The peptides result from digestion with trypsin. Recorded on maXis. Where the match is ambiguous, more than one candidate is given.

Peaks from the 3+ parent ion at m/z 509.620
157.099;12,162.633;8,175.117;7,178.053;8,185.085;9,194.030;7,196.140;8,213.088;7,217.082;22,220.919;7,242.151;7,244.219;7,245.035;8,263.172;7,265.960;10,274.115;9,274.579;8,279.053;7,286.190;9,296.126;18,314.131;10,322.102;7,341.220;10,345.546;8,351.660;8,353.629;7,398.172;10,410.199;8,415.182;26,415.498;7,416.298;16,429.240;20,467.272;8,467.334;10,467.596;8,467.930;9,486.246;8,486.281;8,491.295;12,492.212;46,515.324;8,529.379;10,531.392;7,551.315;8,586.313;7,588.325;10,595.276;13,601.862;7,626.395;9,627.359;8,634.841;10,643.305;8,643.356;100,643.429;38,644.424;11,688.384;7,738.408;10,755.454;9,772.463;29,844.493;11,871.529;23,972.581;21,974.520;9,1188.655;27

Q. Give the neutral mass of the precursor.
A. Applying (m/z − 1.00728) × 3 yields 1525.838 Da.

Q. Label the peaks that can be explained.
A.
| m/z | ion |
|---|---|
| 416.298 | y3 +LRK |
| 529.379 | y4 +L |
| 643.429 | y5 +N |
| 772.463 | y6 +E |
| 871.529 | y7 +V |
| 972.581 | y8 +T |
| 551.315 | y9^2 +E |
| 1188.655 | y10 +S |
| 643.356 | y11^2 +P |
| 429.240 | y11^3 |
| 242.151 | b3 +GAL |
| 286.190 | y2-17 |
| 626.395 | y5-17 |
| 755.454 | y6-17 |
| 586.313 | y10-17^2 |
| 634.841 | y11-17^2 |
| 341.220 | internal-NLL |
| 415.182 | internal-PSET |

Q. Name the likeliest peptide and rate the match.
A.
1) GALPSETVENLLRK [99%]